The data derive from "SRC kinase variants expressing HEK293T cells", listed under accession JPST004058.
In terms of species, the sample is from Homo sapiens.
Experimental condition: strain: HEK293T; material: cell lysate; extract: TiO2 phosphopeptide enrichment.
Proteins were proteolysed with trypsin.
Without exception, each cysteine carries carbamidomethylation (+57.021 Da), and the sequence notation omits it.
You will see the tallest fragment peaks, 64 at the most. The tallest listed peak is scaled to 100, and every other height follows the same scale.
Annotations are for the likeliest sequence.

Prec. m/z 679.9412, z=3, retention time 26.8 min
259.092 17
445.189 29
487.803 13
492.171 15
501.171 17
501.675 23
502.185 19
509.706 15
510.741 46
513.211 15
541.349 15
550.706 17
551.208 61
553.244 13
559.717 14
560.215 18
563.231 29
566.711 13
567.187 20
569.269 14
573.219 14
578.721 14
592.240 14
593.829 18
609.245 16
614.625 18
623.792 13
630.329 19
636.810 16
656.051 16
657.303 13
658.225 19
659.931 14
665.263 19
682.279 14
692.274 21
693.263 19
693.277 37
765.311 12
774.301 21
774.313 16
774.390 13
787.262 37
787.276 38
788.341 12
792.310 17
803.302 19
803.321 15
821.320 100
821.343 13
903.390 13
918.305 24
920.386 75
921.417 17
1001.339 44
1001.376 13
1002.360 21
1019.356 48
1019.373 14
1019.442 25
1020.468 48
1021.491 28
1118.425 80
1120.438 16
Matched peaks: y5 (563.23), y6 +E (692.27), y7 +E (821.32), y8 +V (920.39), y9 +V (1019.44), b4 (658.23), b5 +E (787.26), b6 +M (918.31), b7 +T (1019.36), b8 +V (1118.43), b8^2+ (559.72), b9^2+ +V (609.25), y7-18 (803.30), y12-17^2+ (682.28), b7-18 (1001.34), b7-18^2+ (501.17), b8-18^2+ (550.71), b8-17^2+ (551.21), b10-17^2+ (665.26), int(EE) (259.09), b8^2+ isotope (560.22)
Peptide: Y[+79.9663]REEEMTVVEEADDDK
Reliability: 99%
Theoretical neutral mass: 2036.7922 Da; Error: +4.7 ppm; Matched intensity: 47%; Bonds covered: 8 of 15; Neutral mass: 2036.802 Da; Residues the ladder does not order: Y1-E4, A12-K16